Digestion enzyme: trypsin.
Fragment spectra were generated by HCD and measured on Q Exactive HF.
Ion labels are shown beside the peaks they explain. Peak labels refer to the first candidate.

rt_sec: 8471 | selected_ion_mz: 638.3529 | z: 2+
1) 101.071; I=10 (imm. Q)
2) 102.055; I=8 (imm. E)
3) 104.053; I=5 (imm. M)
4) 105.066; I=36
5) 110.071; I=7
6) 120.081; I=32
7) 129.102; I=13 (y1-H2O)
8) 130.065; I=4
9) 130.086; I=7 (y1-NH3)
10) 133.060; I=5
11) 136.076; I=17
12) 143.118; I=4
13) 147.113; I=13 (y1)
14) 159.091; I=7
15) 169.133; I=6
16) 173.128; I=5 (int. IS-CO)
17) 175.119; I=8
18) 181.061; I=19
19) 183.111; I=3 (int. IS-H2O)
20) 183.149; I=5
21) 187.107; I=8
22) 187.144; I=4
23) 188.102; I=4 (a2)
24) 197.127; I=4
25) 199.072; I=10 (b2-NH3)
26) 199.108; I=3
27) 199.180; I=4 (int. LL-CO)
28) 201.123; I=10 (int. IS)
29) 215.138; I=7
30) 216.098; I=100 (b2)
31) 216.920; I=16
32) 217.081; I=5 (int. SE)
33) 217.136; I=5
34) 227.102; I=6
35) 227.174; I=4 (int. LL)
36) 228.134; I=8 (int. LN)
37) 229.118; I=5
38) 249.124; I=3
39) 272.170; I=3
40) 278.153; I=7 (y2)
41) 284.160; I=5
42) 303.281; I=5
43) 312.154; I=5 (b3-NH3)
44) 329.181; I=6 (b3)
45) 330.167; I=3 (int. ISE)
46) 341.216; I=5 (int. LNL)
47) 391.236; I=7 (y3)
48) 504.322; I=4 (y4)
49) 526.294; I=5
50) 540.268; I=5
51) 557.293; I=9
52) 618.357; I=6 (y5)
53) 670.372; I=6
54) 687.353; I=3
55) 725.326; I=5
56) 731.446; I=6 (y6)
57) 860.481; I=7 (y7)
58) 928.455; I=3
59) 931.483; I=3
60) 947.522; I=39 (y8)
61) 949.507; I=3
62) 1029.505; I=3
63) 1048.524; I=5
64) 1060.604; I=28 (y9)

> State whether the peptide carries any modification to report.
Negative.

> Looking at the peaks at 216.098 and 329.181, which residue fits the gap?
Delta = 113.083; match: leucine or isoleucine (L/I) (residue mass 113.084).

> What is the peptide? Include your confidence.
SQISELNLLMK - high, 99%

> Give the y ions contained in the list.
y1, y2, y3, y4, y5, y6, y7, y8 and y9.

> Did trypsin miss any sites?
No site was missed.